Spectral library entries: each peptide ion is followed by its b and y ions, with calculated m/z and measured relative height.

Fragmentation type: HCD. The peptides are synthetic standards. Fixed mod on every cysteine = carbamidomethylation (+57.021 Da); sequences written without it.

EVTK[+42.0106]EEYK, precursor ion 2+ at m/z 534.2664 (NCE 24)
mz:147.113 ab:23.0 id:y1
mz:229.118 ab:22.0 id:b2
mz:310.176 ab:37.0 id:y2
mz:369.687 ab:11.0 id:y5^2
mz:420.211 ab:98.0 id:y6^2
mz:439.219 ab:26.0 id:y3
mz:469.745 ab:6.0 id:y7^2
mz:568.261 ab:67.0 id:y4
mz:738.367 ab:40.0 id:y5
mz:758.357 ab:2.0 id:b6
mz:839.415 ab:100.0 id:y6
mz:938.483 ab:2.0 id:y7

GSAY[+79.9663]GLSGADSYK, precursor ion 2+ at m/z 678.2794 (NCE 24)
mz:145.061 ab:4.0 id:b2
mz:147.113 ab:9.0 id:y1
mz:216.098 ab:7.0 id:b3
mz:310.176 ab:5.0 id:y2
mz:397.208 ab:13.0 id:y3
mz:459.128 ab:33.0 id:b4
mz:512.235 ab:15.0 id:y4
mz:516.149 ab:7.0 id:b5
mz:570.734 ab:8.0 id:y10^2
mz:583.272 ab:5.0 id:y5
mz:606.253 ab:100.0 id:y11^2
mz:629.233 ab:18.0 id:b6
mz:640.294 ab:52.0 id:y6
mz:649.769 ab:18.0 id:y12^2
mz:716.265 ab:10.0 id:b7
mz:727.326 ab:94.0 id:y7
mz:773.287 ab:2.0 id:b8
mz:840.410 ab:17.0 id:y8
mz:844.324 ab:4.0 id:b9
mz:897.431 ab:75.0 id:y9
mz:959.351 ab:5.0 id:b10
mz:1046.383 ab:2.0 id:b11
mz:1140.461 ab:41.0 id:y10
mz:1209.446 ab:2.0 id:b12
mz:1211.498 ab:7.0 id:y11

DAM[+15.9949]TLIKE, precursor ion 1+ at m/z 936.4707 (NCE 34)
mz:187.071 ab:9.5 id:b2
mz:276.155 ab:75.7 id:y2
mz:334.107 ab:52.7 id:b3
mz:389.239 ab:31.1 id:y3
mz:435.154 ab:100.0 id:b4
mz:502.324 ab:13.5 id:y4
mz:548.238 ab:43.2 id:b5
mz:603.371 ab:12.2 id:y5
mz:661.323 ab:8.1 id:b6
mz:750.407 ab:2.7 id:y6
mz:789.417 ab:1.4 id:b7
mz:821.444 ab:2.7 id:y7

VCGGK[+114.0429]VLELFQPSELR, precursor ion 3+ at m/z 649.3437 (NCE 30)
mz:175.119 ab:6.0 id:y1
mz:260.106 ab:12.0 id:b2
mz:288.203 ab:6.0 id:y2
mz:301.169 ab:13.0 id:y5^2
mz:365.198 ab:2.0 id:y6^2
mz:479.245 ab:3.0 id:b8^2
mz:504.278 ab:7.0 id:y4
mz:535.787 ab:3.0 id:b9^2
mz:601.330 ab:100.0 id:y5
mz:616.287 ab:3.0 id:b5
mz:715.356 ab:8.0 id:b6
mz:729.389 ab:30.0 id:y6
mz:786.941 ab:2.0 id:y12^2
mz:828.440 ab:7.0 id:b7
mz:843.962 ab:5.0 id:y14^2
mz:876.457 ab:27.0 id:y7
mz:923.978 ab:3.0 id:y15^2
mz:957.482 ab:13.0 id:b8
mz:989.541 ab:9.0 id:y8
mz:1070.566 ab:10.0 id:b9
mz:1118.584 ab:8.0 id:y9
mz:1217.635 ab:4.0 id:b10
mz:1231.668 ab:5.0 id:y10
mz:1330.737 ab:4.0 id:y11

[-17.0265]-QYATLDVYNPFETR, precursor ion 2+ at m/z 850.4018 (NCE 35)
mz:175.119 ab:13.0 id:y1
mz:275.103 ab:9.0 id:b2
mz:276.167 ab:35.0 id:y2
mz:346.140 ab:28.0 id:b3
mz:405.209 ab:7.0 id:y3
mz:447.187 ab:67.0 id:b4
mz:552.278 ab:4.0 id:y4
mz:560.271 ab:11.0 id:b5
mz:649.330 ab:73.0 id:y5
mz:675.298 ab:16.0 id:b6
mz:763.373 ab:51.0 id:y6
mz:774.367 ab:5.0 id:b7
mz:926.437 ab:100.0 id:y7
mz:1025.505 ab:47.0 id:y8
mz:1140.532 ab:92.0 id:y9
mz:1253.616 ab:25.0 id:y10
mz:1354.664 ab:3.0 id:y11

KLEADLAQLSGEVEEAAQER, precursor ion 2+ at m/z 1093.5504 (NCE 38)
mz:175.119 ab:36.0 id:y1
mz:242.186 ab:13.0 id:b2
mz:304.162 ab:10.0 id:y2
mz:371.229 ab:16.0 id:b3
mz:432.220 ab:10.0 id:y3
mz:442.266 ab:18.0 id:b4
mz:503.257 ab:17.0 id:y4
mz:557.293 ab:35.0 id:b5
mz:574.294 ab:48.0 id:y5
mz:670.377 ab:18.0 id:b6
mz:703.337 ab:32.0 id:y6
mz:741.414 ab:18.0 id:b7
mz:832.380 ab:18.0 id:y7
mz:869.473 ab:13.0 id:b8
mz:931.448 ab:33.0 id:y8
mz:982.557 ab:6.0 id:b9
mz:1060.491 ab:8.0 id:y9
mz:1117.512 ab:48.0 id:y10
mz:1204.544 ab:100.0 id:y11
mz:1255.653 ab:2.0 id:b12
mz:1317.628 ab:61.0 id:y12
mz:1445.687 ab:35.0 id:y13
mz:1516.724 ab:43.0 id:y14
mz:1612.807 ab:2.0 id:b15
mz:1629.808 ab:15.0 id:y15
mz:1744.835 ab:7.0 id:y16
mz:1815.872 ab:4.0 id:y17

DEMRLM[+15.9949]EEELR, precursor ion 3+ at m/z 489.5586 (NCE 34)
mz:175.119 ab:51.2 id:y1
mz:245.077 ab:32.6 id:b2
mz:266.613 ab:5.8 id:b4^2
mz:288.203 ab:53.5 id:y2
mz:417.246 ab:31.4 id:y3
mz:468.229 ab:14.0 id:y7^2
mz:532.218 ab:12.8 id:b4
mz:546.288 ab:47.7 id:y4
mz:611.800 ab:100.0 id:y9^2
mz:645.302 ab:10.5 id:b5
mz:675.331 ab:27.9 id:y5
mz:676.321 ab:16.3 id:y10^2
mz:792.338 ab:2.3 id:b6
mz:822.366 ab:2.3 id:y6